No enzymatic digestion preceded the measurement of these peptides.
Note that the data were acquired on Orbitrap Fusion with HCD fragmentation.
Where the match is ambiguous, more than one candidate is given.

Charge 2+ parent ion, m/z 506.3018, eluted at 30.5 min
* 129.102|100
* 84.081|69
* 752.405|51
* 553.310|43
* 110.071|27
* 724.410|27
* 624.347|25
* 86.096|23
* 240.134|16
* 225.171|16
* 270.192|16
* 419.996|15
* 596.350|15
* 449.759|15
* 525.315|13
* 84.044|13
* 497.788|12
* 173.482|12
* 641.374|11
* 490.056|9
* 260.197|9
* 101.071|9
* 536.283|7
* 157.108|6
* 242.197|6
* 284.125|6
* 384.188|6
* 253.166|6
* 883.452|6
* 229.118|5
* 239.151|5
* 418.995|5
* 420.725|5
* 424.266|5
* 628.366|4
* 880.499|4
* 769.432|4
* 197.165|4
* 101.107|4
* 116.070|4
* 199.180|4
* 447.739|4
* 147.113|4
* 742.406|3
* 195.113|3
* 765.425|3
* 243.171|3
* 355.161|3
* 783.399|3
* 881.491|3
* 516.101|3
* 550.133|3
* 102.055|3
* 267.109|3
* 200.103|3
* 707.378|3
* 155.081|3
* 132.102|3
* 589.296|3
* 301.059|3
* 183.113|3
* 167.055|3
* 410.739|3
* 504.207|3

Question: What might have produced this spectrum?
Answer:
- RLPGEAQKI | high

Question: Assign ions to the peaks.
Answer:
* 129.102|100 unknown
* 84.081|69 immonium K-17
* 752.405|51 b7
* 553.310|43 b5
* 110.071|27 unknown
* 724.410|27 a7
* 624.347|25 b6
* 86.096|23 immonium L/I
* 240.134|16 unknown
* 225.171|16 unknown
* 270.192|16 b2
* 419.996|15 unknown
* 596.350|15 a6
* 449.759|15 unknown
* 525.315|13 a5
* 84.044|13 immonium E-18
* 497.788|12 precursor-17(2+)
* 173.482|12 unknown
* 641.374|11 unknown
* 490.056|9 unknown
* 260.197|9 y2
* 101.071|9 immonium Q
* 536.283|7 b5-17
* 157.108|6 unknown
* 242.197|6 a2
* 284.125|6 internal-PGE
* 384.188|6 unknown
* 253.166|6 b2-17
* 883.452|6 unknown
* 229.118|5 unknown
* 239.151|5 unknown
* 418.995|5 unknown
* 420.725|5 unknown
* 424.266|5 b4
* 628.366|4 unknown
* 880.499|4 b8
* 769.432|4 unknown
* 197.165|4 unknown
* 101.107|4 immonium K
* 116.070|4 unknown
* 199.180|4 unknown
* 447.739|4 unknown
* 147.113|4 unknown
* 742.406|3 y7
* 195.113|3 unknown
* 765.425|3 unknown
* 243.171|3 y2-17
* 355.161|3 internal-PGEA
* 783.399|3 unknown
* 881.491|3 unknown
* 516.101|3 unknown
* 550.133|3 unknown
* 102.055|3 immonium E
* 267.109|3 unknown
* 200.103|3 unknown
* 707.378|3 unknown
* 155.081|3 unknown
* 132.102|3 y1
* 589.296|3 unknown
* 301.059|3 unknown
* 183.113|3 unknown
* 167.055|3 unknown
* 410.739|3 unknown
* 504.207|3 unknown
Likely interfering peptide: KTGEVLHEV/2 at m/z 506.28, with 384.188 (y3), 628.366 (b6), 765.425 (b7), 883.452 (y8)